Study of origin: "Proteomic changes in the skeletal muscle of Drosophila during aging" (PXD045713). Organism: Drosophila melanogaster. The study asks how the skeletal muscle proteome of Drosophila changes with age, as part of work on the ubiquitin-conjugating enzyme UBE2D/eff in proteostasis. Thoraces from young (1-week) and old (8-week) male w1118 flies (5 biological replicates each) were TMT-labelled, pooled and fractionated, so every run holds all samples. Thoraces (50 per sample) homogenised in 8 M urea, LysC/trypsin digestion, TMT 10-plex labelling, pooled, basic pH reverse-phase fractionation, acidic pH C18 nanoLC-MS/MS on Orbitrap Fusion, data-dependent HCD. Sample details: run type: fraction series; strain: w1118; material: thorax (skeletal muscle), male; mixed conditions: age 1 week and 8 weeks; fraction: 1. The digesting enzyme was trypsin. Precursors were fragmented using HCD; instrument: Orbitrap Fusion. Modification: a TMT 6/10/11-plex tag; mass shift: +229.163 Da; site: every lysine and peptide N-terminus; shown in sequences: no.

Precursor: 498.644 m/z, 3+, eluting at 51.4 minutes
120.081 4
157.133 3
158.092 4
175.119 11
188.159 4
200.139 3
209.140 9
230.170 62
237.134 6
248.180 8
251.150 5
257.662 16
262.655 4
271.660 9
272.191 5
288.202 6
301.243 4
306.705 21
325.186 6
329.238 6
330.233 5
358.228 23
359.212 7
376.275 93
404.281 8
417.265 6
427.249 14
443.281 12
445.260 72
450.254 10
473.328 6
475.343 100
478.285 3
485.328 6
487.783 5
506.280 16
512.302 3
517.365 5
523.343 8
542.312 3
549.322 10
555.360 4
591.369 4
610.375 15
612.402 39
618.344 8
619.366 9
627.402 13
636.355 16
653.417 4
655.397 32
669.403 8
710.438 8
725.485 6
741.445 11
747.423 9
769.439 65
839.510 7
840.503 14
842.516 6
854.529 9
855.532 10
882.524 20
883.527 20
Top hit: QSPINLHVK [99%]
Mods: only the fixed ones
Matched intensity: 69%
Cleavages seen: 8 of 8
Taxon: Drosophila melanogaster
Matched peaks: 209.140: HV-CO internal, 230.170: whole tag, 237.134: HV internal, 251.150: LH internal, 306.705: y3^2, 325.186: PIN internal, 330.233: a1, 358.228: b1, 376.275: y1, 417.265: a2, 427.249: b2-H2O, 445.260: b2, 475.343: y2, 542.312: b3, 612.402: y3, 627.402: a4, 655.397: b4, 725.485: y4, 741.445: a5, 769.439: b5, 854.529: a6, 855.532: a6 13C, 882.524: b6, 883.527: b6 13C